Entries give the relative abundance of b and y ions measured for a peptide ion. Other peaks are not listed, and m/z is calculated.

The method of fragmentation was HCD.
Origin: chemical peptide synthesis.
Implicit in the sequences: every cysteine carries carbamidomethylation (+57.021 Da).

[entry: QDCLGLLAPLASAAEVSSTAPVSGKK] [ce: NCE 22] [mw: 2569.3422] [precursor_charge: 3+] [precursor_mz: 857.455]
[147.113,5] [y1] [244.093,9] [b2] [404.123,11] [b3] [517.208,16] [b4] [574.229,4] [b5]
[615.382,4] [y6] [687.313,16] [b6] [800.397,16] [b7] [850.465,69] [y18^2+] [885.983,100] [y19^2+]
[942.525,100] [y20^2+] [961.531,11] [y10] [999.068,22] [y21^2+] [1027.578,90] [y22^2+] [1084.120,19] [y23^2+]
[1164.136,25] [y24^2+] [1221.649,5] [y25^2+] [1260.679,6] [y13]

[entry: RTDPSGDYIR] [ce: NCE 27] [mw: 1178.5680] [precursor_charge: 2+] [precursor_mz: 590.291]
[175.119,13] [y1] [258.156,1] [b2] [373.183,100] [b3] [451.266,32] [y3] [710.347,2] [y6]
[729.316,30] [b7] [807.400,99] [y7] [892.380,6] [b8] [922.427,3] [y8] [1005.464,9] [b9]
[1023.474,5] [y9]

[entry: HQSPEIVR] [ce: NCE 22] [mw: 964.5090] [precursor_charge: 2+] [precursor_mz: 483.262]
[175.119,8] [y1] [266.125,71] [b2] [274.187,2] [y2] [307.187,3] [y5^2+] [353.157,13] [b3]
[387.271,6] [y3] [414.732,10] [y7^2+] [579.252,5] [b5] [613.367,22] [y5] [692.336,3] [b6]
[700.399,100] [y6] [791.405,6] [b7] [828.457,58] [y7]

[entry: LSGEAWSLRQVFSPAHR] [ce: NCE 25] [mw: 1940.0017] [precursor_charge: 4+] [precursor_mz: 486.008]
[175.119,11] [y1] [201.123,57] [b2] [240.638,52] [y4^2+] [284.154,24] [y5^2+] [312.178,11] [y2]
[357.688,8] [y6^2+] [383.215,11] [y3] [387.187,4] [b4] [480.268,100] [y4] [495.269,14] [y12^3+]
[500.764,7] [b9^2+] [518.948,20] [y13^3+] [549.302,17] [y9^2+] [561.962,6] [y14^3+] [564.793,20] [b10^2+]
[567.300,65] [y5] [580.969,41] [y15^3+] [605.844,24] [y10^2+] [609.980,67] [y16^3+] [614.328,15] [b11^2+]
[649.360,96] [y11^2+] [714.368,43] [y6] [742.399,86] [y12^2+] [777.918,73] [y13^2+] [813.437,5] [y7]
[842.439,15] [y14^2+]

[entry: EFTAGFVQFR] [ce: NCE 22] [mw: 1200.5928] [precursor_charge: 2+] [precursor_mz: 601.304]
[175.119,6] [y1] [277.118,21] [b2] [322.187,14] [y2] [348.695,1] [y5^2+] [378.166,11] [b3]
[412.724,5] [y7^2+] [449.203,5] [b4] [450.246,33] [y3] [463.248,19] [y8^2+] [506.225,3] [b5]
[536.782,3] [y9^2+] [549.314,48] [y4] [653.293,4] [b6] [696.383,26] [y5] [752.361,3] [b7]
[753.404,100] [y6] [824.441,39] [y7] [880.420,1] [b8] [925.489,49] [y8] [1027.488,1] [b9]